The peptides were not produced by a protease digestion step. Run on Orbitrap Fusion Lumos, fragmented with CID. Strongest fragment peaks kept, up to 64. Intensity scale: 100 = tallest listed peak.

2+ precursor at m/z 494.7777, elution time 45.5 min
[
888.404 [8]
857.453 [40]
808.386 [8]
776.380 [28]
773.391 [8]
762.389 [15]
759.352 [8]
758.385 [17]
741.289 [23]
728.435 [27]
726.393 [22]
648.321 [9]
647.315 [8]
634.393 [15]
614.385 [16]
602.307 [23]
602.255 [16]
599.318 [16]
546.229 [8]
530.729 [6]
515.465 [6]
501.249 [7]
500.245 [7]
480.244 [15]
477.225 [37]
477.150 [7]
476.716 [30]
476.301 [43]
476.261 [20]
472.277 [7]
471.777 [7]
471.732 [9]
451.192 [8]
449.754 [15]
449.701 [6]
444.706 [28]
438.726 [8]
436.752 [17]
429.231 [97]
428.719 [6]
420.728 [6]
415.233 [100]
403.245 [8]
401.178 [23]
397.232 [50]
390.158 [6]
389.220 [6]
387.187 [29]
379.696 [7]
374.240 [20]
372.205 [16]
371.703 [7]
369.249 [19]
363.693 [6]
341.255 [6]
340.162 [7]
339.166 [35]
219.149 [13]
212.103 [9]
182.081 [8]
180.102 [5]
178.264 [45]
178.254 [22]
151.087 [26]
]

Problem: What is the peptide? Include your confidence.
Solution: IM(ox)NPASKVI, 0.95

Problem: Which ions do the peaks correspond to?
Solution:
341.255: y3-H2O
379.696: b7 2+
429.231: b8 2+
614.385: y6
728.435: y7
758.385: b7
857.453: b8

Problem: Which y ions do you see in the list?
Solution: y6 and y7.

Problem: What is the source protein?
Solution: Clathrin heavy chain 2 (CLTCL1, P53675), residues 72 to 80; number of other genes with the same peptide: 1.

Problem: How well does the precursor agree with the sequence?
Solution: Taking 494.7784 as the calculated m/z, the error equals -1.5 ppm.

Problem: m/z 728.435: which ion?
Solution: The peak at m/z 728.435 comes from y7, that is, the last 7 residues (NPASKVI), charge 1+.